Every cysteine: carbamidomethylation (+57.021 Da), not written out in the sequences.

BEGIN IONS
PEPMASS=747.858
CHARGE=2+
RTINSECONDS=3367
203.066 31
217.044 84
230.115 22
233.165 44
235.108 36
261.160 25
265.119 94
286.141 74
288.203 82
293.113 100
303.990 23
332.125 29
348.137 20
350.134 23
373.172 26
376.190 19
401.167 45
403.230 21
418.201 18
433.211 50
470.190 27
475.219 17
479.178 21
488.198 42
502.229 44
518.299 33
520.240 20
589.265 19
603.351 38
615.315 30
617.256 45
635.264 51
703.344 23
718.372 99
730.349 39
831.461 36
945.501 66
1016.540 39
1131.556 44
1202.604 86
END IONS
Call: YEADANIDTVDLR
Confidence: secure
Alternative assignments: -
PTMs: none; Formula: C63H99N17O25; Theoretical neutral mass: 1493.6998 Da; Bonds covered: 9 of 12; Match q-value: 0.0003; Neutral mass: 1493.701 Da; Order taken from the database: Y1-E2, T9-V10, L12-R13
Peak annotations: a2 = 265.12 | y2 = 288.20 | b2 = 293.11 | y3 = 403.23 | b4 = 479.18 | y5 = 603.35 | y6 = 718.37 | y7 = 831.46 | y8 = 945.50 | y9 = 1016.54 | y10 = 1131.56 | y11 = 1202.60

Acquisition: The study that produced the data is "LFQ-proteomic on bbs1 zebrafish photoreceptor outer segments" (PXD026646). Sample organism: Danio rerio. Sample details: material: photoreceptor outer segments (retina); genotype: wild type sibling; time: adult, 5 months; extract: sucrose gradient enriched outer segments. Enzyme: trypsin. For these measurements the instrument was Q Exactive HF and fragmentation was done by HCD.